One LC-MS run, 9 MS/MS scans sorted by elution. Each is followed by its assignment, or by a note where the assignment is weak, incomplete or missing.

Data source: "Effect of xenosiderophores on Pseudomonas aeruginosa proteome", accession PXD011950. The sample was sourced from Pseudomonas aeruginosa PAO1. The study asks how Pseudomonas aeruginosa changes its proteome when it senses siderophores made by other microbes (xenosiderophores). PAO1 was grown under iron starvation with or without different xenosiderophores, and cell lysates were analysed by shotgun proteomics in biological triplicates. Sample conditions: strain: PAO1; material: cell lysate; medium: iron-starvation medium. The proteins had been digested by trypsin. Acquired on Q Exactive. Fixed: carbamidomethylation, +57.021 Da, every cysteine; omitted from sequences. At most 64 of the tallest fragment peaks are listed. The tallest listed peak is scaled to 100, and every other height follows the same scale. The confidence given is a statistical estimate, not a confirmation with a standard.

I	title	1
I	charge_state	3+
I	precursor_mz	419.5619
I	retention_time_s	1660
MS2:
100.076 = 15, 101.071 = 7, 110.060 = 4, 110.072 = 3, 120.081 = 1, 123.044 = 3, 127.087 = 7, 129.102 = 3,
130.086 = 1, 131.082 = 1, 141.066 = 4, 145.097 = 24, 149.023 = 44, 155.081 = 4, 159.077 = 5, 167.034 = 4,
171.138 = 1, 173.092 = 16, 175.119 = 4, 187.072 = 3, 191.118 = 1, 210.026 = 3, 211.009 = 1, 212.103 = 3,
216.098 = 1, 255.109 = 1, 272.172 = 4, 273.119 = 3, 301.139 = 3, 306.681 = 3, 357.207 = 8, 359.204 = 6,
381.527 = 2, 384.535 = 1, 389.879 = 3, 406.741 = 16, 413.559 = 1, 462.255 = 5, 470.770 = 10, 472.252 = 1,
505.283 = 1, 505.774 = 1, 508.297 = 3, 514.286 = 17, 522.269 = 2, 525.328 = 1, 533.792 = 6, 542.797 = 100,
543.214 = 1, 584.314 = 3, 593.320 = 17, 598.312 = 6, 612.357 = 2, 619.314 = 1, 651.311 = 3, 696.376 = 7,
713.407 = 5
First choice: ATGSQVTSPRPR
P(correct): 0.99
Competing matches: none found
Explained peaks:
- Q immonium, 101.071
- int. TG-CO, 131.082
- int. TG-H2O, 141.066
- a2, 145.097
- b2-H2O, 155.081
- int. TG, 159.077
- b2, 173.092
- y1, 175.119
- b3-H2O, 212.103
- int. SQ, 216.098
- int. GSQ-H2O, 255.109
- y2, 272.172
- int. GSQ, 273.119
- y5++, 306.681
- y6++, 357.207
- y7++, 406.741
- parent-H2O+++, 413.559
- y8-NH3++, 462.255
- y8++, 470.770
- y9-H2O++, 505.283
- y9-NH3++, 505.774
- y4-NH3, 508.297
- y9++, 514.286
- y4, 525.328
- y10-H2O++, 533.792
- y10++, 542.797
- y11-H2O++, 584.314
- y11++, 593.320
- y5, 612.357
- y6-NH3, 696.376
- y6, 713.407

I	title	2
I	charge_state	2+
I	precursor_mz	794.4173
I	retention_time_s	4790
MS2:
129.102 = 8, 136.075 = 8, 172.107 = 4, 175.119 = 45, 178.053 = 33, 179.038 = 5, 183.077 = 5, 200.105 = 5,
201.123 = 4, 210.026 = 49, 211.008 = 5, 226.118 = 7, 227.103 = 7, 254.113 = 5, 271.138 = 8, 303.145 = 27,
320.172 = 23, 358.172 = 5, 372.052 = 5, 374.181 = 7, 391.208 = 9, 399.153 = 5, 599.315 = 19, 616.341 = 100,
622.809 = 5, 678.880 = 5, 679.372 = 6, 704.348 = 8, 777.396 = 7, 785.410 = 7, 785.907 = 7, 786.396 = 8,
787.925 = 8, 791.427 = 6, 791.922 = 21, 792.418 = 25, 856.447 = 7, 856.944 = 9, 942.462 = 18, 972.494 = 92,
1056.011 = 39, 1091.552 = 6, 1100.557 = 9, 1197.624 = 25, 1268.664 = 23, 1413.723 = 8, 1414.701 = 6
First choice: YRAPQGALDAGLAER
P(correct): 0.90
Competing matches: none found
Explained peaks:
- Y immonium, 136.075
- y1, 175.119
- int. PQ, 226.118
- b2-NH3, 303.145
- b2, 320.172
- y3-NH3, 358.172
- b3-NH3, 374.181
- b3, 391.208
- y12++, 599.315
- y6, 616.341
- parent-H2O++, 785.410
- parent-NH3++, 785.907
- b9, 972.494
- b11, 1100.557
- y12, 1197.624
- y13, 1268.664
- b14, 1413.723

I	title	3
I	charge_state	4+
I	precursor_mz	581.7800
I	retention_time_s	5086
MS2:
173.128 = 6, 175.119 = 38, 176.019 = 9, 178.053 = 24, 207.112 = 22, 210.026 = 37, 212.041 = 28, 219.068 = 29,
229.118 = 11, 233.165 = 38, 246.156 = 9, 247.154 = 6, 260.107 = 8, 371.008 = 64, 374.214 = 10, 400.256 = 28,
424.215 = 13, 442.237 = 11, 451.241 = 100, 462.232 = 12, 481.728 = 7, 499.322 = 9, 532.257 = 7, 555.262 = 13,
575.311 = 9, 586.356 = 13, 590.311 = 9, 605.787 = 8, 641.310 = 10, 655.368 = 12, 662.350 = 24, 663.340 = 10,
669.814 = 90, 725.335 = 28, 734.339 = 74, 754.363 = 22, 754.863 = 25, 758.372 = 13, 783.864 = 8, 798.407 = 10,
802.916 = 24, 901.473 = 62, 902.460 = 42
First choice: EKVEASNVEGATFDRVCQER
P(correct): 0.90
Competing matches: none found
Explained peaks:
- y1, 175.119
- y6++, 424.215
- y7++, 481.728
- y8++, 555.262
- y9++, 605.787
- y10++, 641.310
- y11++, 669.814
- y12-H2O++, 725.335
- y12++, 734.339
- b7, 758.372
- y13++, 783.864

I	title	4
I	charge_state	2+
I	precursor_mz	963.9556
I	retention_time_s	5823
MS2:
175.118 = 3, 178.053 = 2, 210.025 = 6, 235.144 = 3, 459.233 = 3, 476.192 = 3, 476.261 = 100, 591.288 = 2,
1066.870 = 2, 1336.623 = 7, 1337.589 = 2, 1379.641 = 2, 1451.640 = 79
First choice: YVESATWVERDDPGFR
P(correct): 0.60
Competing matches: none found
Explained peaks:
- y1, 175.118
- a2, 235.144
- y4-NH3, 459.233
- y4, 476.261
- y5, 591.288
- b11, 1336.623
- b12, 1451.640

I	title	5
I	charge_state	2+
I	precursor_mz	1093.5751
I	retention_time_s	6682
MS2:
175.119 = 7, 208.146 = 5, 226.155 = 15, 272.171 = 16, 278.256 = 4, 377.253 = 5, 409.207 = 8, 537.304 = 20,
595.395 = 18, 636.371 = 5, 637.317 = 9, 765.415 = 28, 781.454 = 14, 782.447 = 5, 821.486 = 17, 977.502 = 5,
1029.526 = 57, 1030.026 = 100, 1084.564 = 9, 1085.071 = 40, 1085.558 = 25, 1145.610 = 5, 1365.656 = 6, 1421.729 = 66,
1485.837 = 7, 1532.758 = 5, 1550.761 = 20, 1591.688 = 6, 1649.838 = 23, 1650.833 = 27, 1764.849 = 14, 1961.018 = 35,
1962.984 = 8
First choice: KPPVDVEPAETSDLAYSLVR
P(correct): 0.90
Competing matches: none found
Explained peaks:
- y1, 175.119
- b2-H2O, 208.146
- b2, 226.155
- int. PPVD, 409.207
- b5, 537.304
- b6, 636.371
- int. PPVDVE, 637.317
- b7, 765.415
- y7, 821.486
- y19++, 1029.526
- y19++ 13C, 1030.026
- parent-H2O++, 1084.564
- b13, 1365.656
- y13, 1421.729
- b15-NH3, 1532.758
- y14, 1550.761
- y15, 1649.838
- y15 13C, 1650.833
- y16, 1764.849

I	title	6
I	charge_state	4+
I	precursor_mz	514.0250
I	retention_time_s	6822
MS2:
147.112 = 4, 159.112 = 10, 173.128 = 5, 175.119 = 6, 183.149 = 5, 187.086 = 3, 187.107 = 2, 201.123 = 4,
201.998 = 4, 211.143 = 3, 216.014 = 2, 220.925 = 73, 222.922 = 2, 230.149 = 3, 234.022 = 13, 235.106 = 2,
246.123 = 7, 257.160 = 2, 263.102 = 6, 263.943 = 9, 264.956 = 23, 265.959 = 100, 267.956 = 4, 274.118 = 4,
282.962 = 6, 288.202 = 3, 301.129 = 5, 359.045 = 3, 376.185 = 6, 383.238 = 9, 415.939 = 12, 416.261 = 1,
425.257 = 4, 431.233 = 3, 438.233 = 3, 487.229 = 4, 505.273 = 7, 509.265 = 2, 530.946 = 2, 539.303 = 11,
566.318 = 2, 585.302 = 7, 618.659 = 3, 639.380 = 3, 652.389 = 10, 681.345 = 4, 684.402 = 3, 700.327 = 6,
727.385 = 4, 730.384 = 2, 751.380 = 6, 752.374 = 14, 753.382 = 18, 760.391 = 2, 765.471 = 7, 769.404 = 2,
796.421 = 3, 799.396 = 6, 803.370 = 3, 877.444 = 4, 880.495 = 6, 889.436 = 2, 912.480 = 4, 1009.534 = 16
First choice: LSVYHSQTKPLVDFYQK
P(correct): 0.90
Competing matches: none found
Explained peaks:
- y1, 147.112
- a2, 173.128
- b2, 201.123
- y2-H2O, 257.160
- y3, 438.233
- y8++, 505.273
- y13+++, 530.946
- y4, 585.302
- y5, 700.327
- y12++, 727.385
- y6, 799.396
- y14++, 877.444
- y7, 912.480
- y8, 1009.534

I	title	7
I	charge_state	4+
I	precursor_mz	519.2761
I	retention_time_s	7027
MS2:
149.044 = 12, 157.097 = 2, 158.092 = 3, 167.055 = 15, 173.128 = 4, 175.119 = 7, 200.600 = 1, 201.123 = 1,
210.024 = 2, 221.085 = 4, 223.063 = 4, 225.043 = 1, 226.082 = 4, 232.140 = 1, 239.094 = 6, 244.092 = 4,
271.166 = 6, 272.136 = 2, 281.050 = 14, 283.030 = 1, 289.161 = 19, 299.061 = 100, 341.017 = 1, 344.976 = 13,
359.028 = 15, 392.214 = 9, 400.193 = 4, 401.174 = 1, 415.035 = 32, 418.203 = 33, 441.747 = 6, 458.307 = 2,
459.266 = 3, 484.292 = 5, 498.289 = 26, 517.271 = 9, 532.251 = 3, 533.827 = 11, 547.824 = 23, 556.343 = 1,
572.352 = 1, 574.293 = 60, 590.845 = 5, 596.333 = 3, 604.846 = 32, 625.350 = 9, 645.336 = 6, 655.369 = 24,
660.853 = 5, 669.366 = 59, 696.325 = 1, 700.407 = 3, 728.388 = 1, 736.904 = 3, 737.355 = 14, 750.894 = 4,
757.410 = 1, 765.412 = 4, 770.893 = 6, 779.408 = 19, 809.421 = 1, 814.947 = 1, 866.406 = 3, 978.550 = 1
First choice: RANAVRDVLVNEYGVEGGR
P(correct): 0.99
Competing matches: none found
Explained peaks:
- int. GV, 157.097
- y1-NH3, 158.092
- y1, 175.119
- y4-H2O++, 200.600
- int. NE-H2O, 226.082
- y2, 232.140
- int. NE, 244.092
- y3-NH3, 272.136
- y3, 289.161
- b7++, 392.214
- y4-H2O, 400.193
- y4-NH3, 401.174
- y4, 418.203
- b8++, 441.747
- b9++, 498.289
- y5, 517.271
- b10++, 547.824
- y6, 574.293
- b11-NH3++, 596.333
- b11++, 604.846
- b12-NH3++, 660.853
- b12++, 669.366
- y7, 737.355
- b13++, 750.894
- b7-H2O, 765.412
- b14-NH3++, 770.893
- b14++, 779.408
- y8, 866.406
- b9-NH3, 978.550

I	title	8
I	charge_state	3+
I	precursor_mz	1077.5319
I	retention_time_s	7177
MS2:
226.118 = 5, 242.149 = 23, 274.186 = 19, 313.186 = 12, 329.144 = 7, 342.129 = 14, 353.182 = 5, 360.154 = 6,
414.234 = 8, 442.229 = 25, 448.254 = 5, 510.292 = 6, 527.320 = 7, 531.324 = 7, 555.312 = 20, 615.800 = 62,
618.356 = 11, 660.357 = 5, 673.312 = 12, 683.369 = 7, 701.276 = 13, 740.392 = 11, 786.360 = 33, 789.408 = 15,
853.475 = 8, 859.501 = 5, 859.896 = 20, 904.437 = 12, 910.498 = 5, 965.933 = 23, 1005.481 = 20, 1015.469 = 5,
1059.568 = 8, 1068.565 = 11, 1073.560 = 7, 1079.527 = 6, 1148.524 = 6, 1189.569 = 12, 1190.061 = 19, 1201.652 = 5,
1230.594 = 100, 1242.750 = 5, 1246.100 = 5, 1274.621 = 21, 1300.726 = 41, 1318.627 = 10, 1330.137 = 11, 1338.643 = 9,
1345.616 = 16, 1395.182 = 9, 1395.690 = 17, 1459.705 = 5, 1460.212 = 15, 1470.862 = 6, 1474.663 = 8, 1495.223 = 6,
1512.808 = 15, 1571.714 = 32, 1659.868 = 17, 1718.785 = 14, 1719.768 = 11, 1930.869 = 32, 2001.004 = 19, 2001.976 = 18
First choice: GAIAELQGLGYKVPDFPEDPQTDEEKEVR
P(correct): 0.99
Competing matches: none found
Explained peaks:
- int. PQ, 226.118
- b3, 242.149
- y2, 274.186
- b4, 313.186
- int. PED, 342.129
- int. PDF, 360.154
- a5, 414.234
- b5, 442.229
- int. GYKV, 448.254
- a6, 527.320
- y4, 531.324
- b6, 555.312
- y10++, 615.800
- y11++, 673.312
- b7, 683.369
- int. PDFPED, 701.276
- b8, 740.392
- y13++, 786.360
- y6, 789.408
- b9, 853.475
- y14++, 859.896
- y7, 904.437
- b10, 910.498
- y16++, 965.933
- y8, 1005.481
- y17++, 1015.469
- b11, 1073.560
- y20++, 1189.569
- y20++ 13C, 1190.061
- b12, 1201.652
- y10, 1230.594
- y21++, 1246.100
- y22++, 1274.621
- b13, 1300.726
- y23-NH3++, 1330.137
- y23++, 1338.643
- y11, 1345.616
- y24++, 1395.182
- y24++ 13C, 1395.690
- y25++, 1459.705
- y25++ 13C, 1460.212
- y12, 1474.663
- y26++, 1495.223
- b15, 1512.808
- y13, 1571.714
- b16, 1659.868
- y14, 1718.785
- y16, 1930.869
- b19, 2001.004

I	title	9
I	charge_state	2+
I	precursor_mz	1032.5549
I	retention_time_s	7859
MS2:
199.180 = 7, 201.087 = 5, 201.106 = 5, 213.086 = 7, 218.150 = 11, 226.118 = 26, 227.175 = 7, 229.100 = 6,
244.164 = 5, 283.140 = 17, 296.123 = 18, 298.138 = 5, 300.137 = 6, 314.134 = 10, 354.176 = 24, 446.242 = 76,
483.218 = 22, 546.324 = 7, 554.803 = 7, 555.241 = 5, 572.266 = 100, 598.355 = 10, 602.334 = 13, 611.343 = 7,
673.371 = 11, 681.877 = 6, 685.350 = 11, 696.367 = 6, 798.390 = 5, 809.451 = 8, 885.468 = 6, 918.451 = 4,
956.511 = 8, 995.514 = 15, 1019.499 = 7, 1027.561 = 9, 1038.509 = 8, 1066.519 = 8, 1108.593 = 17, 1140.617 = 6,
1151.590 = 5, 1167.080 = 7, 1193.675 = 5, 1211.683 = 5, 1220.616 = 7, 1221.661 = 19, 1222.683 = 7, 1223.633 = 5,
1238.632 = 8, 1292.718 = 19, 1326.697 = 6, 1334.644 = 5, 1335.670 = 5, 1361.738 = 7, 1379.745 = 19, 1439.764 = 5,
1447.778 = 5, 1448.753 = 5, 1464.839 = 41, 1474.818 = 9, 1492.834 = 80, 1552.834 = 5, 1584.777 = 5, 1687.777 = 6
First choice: RPELAELGELLASLPQGAEA
P(correct): 0.90
Competing matches: none found
Explained peaks:
- int. LL-CO, 199.180
- y2-H2O, 201.087
- int. PQ, 226.118
- int. LL, 227.175
- int. PQG, 283.140
- int. PQGA, 354.176
- int. PQGAE, 483.218
- b10++, 554.803
- y6-NH3, 555.241
- y6, 572.266
- b11-H2O++, 602.334
- b11++, 611.343
- y7, 685.350
- b6, 696.367
- b7, 809.451
- y10, 956.511
- b9, 995.514
- b10, 1108.593
- y13-NH3, 1238.632
- b12, 1292.718
- b13-H2O, 1361.738
- b13, 1379.745
- a14, 1464.839
- b14-H2O, 1474.818
- b14, 1492.834